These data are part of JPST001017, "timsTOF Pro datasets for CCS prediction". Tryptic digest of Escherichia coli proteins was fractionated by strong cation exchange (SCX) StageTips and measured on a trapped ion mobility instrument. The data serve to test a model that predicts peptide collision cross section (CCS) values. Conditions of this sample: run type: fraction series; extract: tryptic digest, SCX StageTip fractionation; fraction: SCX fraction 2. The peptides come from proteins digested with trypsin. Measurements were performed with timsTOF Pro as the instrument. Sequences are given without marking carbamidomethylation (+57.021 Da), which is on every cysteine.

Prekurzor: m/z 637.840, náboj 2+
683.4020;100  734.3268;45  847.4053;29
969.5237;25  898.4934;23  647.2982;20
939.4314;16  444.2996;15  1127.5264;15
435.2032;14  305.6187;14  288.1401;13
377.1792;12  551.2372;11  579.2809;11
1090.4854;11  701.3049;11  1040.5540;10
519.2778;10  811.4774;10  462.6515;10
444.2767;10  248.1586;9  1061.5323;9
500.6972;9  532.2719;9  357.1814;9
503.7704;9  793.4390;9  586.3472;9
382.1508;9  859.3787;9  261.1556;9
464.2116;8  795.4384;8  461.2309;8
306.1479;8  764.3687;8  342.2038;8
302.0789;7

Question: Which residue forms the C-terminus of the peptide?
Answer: Lysine [K].

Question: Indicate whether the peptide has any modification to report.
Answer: No modifications to list.

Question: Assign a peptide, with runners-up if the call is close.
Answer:
#1 FSAASQPAAPVTK - 0.99

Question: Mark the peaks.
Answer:
ion	m/z
y2	248.1586
y4	444.2767
y6	586.3472
y7	683.4020
y7++	342.2038
y8	811.4774
y9	898.4934
y10	969.5237
y11	1040.5540
b3	306.1479
b4	377.1792
b5	464.2116
y8-H2O	793.4390

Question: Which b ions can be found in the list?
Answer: b3, b4 and b5.

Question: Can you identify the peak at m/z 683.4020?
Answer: For m/z 683.4020, the assignment is y7: the last 7 residues (PAAPVTK), charge 1+.

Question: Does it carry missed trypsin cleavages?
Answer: No missed sites.

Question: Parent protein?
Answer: Negative modulator of initiation of replication (seqA, P0AFY8), residues 35 to 47.